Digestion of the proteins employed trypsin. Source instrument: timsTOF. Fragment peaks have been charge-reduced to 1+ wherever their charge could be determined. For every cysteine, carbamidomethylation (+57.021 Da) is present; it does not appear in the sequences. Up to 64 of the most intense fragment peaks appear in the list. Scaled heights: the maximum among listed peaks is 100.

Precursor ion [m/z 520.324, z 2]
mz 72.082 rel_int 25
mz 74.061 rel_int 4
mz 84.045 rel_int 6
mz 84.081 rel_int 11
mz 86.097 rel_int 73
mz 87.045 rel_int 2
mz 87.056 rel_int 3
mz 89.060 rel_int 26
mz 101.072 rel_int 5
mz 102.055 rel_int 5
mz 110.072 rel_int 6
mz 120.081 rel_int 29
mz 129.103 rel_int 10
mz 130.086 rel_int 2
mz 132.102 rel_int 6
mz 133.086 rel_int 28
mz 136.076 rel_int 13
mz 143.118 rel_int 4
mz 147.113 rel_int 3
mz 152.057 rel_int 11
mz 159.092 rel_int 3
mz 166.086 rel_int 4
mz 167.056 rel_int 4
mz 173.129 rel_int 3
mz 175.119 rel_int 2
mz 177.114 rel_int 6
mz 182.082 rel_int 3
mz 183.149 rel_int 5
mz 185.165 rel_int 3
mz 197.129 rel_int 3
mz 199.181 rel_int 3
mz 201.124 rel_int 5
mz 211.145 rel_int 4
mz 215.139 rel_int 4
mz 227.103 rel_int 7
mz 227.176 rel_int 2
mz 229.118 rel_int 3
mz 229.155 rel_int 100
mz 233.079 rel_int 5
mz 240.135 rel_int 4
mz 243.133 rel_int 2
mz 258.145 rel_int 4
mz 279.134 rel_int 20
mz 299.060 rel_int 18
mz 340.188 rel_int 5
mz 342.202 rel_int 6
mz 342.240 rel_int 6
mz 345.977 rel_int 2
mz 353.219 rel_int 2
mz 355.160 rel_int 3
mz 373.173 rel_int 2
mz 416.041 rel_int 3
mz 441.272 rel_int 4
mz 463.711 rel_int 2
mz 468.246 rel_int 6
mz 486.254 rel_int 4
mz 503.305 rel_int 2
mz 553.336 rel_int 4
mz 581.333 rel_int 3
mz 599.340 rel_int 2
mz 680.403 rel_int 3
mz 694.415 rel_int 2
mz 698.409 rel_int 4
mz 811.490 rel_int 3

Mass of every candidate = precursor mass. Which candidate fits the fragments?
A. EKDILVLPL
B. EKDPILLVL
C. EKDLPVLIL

EKDILVLPL, candidate A. Matched b and y ions stand at 9 for A, 3 for B and 4 for C.

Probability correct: 0.99
Explained peaks:
imm(V): 72.082
imm(E-H2O): 84.045
imm(K-NH3): 84.081
imm(L/I): 86.097
a1: 102.055
y1: 132.102
internal IL-CO: 199.181
internal DI-CO: 201.124
y2-H2O: 211.145
internal IL: 227.176
internal DI: 229.118
y2: 229.155
b2-H2O: 240.135
b2: 258.145
internal DIL: 342.202
y3: 342.240
b3-H2O: 355.160
b3: 373.173
internal DILV: 441.272
b4-H2O: 468.246
b4: 486.254
b5-H2O: 581.333
b5: 599.340
b6-H2O: 680.403
b6: 698.409
b7: 811.490